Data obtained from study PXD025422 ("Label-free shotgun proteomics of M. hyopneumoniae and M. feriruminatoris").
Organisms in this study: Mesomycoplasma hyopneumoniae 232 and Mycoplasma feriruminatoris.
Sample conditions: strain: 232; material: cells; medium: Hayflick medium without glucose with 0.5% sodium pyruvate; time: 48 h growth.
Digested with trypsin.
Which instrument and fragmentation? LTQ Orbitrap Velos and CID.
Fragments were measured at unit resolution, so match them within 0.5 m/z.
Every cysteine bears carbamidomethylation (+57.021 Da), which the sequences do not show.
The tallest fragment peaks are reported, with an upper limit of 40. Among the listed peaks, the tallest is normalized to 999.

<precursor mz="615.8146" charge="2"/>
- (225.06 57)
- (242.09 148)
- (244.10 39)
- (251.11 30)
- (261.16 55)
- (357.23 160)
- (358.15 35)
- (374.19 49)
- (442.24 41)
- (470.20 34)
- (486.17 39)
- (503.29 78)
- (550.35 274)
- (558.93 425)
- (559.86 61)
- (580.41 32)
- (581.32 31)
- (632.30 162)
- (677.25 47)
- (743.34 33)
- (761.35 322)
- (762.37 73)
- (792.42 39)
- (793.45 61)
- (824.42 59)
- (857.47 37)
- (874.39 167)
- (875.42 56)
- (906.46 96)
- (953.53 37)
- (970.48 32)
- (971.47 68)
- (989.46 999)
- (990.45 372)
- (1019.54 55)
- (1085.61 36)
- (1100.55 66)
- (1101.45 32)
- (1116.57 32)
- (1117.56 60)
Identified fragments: b2-NH3+ = 225.06 | b2+ = 242.09 | y2-NH3+ = 244.10 | y2+ = 261.16 | b3+ or y3-NH3+ = 357.23 | y3+ = 374.19 | a4+ = 442.24 | b4+ = 470.20 | y4+ = 503.29 | y9-H2O++ = 550.35 | y5+ = 632.30 | y6-H2O+ = 743.34 | y6+ = 761.35 | y6+ isotope = 762.37 | y7+ = 874.39 | y7+ isotope = 875.42 | b8-NH3+ = 953.53 | b8+ = 970.48 | y8-H2O+ = 971.47 | y8+ = 989.46 | y8+ isotope = 990.45 | y9-NH3+ = 1100.55 | y9-NH3+ isotope = 1101.45 | y9+ = 1117.56
Assignment: IQDLEEELNK
Conf.: 0.99
Mods: none; Molecular formula: C52H87N13O21; Calculated mass: 1229.6139 Da; Mass error: +0.6 ppm; Explained intensity: 75%; Bond coverage: 8 of 9